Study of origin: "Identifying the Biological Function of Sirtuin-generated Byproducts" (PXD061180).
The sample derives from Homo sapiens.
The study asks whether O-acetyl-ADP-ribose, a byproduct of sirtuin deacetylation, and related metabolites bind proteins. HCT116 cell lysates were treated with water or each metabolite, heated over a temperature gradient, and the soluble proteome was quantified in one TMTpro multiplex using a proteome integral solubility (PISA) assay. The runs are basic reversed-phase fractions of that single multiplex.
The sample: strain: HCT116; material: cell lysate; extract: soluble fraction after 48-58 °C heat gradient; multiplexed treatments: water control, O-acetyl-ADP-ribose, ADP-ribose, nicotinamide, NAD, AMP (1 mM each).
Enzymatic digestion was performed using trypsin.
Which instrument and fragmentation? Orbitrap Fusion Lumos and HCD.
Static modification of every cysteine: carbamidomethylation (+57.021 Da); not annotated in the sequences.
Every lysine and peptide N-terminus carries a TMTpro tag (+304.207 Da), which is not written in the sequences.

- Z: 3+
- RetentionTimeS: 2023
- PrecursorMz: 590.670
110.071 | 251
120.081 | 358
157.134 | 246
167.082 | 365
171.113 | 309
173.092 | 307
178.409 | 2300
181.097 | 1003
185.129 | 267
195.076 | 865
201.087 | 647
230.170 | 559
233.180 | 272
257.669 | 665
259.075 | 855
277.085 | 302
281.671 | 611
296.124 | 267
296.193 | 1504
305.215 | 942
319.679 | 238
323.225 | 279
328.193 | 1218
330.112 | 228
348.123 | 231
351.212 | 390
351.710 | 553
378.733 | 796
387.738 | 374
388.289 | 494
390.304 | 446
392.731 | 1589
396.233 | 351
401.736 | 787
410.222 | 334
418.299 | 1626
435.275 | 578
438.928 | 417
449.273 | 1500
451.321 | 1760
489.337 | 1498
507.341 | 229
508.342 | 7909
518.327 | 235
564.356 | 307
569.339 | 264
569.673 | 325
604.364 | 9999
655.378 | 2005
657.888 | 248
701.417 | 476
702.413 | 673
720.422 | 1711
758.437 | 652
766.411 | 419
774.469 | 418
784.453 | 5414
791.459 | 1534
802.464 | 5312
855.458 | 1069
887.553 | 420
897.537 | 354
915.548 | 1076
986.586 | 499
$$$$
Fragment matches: y1 +K at 451.321, y2 +G at 508.342, y3 +M(ox) at 655.378, y3^2+ at 328.193, y5 +AE at 855.458, b1 +I at 418.299, b2 +A at 489.337, b3 +D at 604.364, b4 +P at 701.417, b5 +T at 802.464, b6 +L at 915.548, b7 +A at 986.586, y3-CH4SO^2+ at 296.193, y3-NH3^2+ at 319.679, y4-CH4SO at 720.422, y4-H2O at 766.411, y5-CH4SO at 791.459, b5-H2O at 784.453, b6-H2O at 897.537, a1 at 390.304, a5 at 774.469, a6 at 887.553, precursor-CH4SO^3+ at 569.339, internal LA-CO at 157.134, internal AE-CO at 173.092, internal LA at 185.129, internal AE at 201.087, internal EM(ox)-H2O at 259.075, internal EM(ox) at 277.085, internal AEM(ox)-H2O at 330.112, internal AEM(ox) at 348.123, tag ion at 305.215, precursor-CH4SO^3+ isotope at 569.673
Match: IADPTLAEM(ox)GK (secure)
Mods: oxidation on M9
Chemical formula: C65[13C]14H134N14[15N]4O24S
Theoretical neutral mass: 1768.9890 Da
Bonds covered: 10 of 10
Precursor neutral mass: 1768.988 Da
Residues whose order the peaks leave open: none